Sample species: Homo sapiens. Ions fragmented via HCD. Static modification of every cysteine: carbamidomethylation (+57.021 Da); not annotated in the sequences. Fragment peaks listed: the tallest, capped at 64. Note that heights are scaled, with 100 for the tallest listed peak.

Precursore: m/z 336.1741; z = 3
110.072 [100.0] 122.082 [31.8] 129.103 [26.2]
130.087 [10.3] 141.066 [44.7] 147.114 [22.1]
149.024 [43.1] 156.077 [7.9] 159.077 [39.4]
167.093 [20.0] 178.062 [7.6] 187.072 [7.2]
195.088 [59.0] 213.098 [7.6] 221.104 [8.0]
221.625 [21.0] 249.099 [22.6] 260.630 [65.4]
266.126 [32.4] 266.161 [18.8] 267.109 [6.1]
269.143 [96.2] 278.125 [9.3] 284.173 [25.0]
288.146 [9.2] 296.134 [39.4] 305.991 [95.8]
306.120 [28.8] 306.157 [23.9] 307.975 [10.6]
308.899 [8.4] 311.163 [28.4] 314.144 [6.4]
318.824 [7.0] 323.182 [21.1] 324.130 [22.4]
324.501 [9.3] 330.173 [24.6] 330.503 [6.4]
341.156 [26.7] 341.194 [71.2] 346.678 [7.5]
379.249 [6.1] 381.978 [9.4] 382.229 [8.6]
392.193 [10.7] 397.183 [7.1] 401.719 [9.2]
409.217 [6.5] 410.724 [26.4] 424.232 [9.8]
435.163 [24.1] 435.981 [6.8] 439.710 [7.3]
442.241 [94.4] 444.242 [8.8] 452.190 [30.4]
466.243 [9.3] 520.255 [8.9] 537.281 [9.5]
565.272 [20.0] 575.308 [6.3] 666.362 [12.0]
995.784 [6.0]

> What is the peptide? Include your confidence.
{"GEHQLTGHK": "almost certain"}

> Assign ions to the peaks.
| m/z | ion |
|---|---|
| 110.07 | imm H |
| 129.10 | y1-H2O |
| 130.09 | y1-NH3 |
| 147.11 | y1 |
| 159.08 | a2 |
| 167.09 | internal-GH-CO |
| 187.07 | b2 |
| 195.09 | internal-GH |
| 221.63 | y4 2+ |
| 249.10 | internal-EH-H2O |
| 266.13 | internal-HQ |
| 266.16 | y2-H2O |
| 267.11 | internal-EH |
| 284.17 | y2 |
| 296.13 | a3 |
| 306.12 | b3-H2O |
| 323.18 | y3-H2O |
| 324.13 | b3 |
| 330.17 | parent-H2O 3+ |
| 330.50 | parent-NH3 3+ |
| 341.19 | y3 |
| 401.72 | y7-H2O 2+ |
| 409.22 | internal-LTGH |
| 410.72 | y7 2+ |
| 424.23 | y4-H2O |
| 435.16 | b4-NH3 |
| 442.24 | y4 |
| 452.19 | b4 |
| 466.24 | y8-H2O 2+ |
| 537.28 | a5 |
| 565.27 | b5 |
| 666.36 | y6-NH3 |

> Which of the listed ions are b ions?
b2, b3, b4 and b5.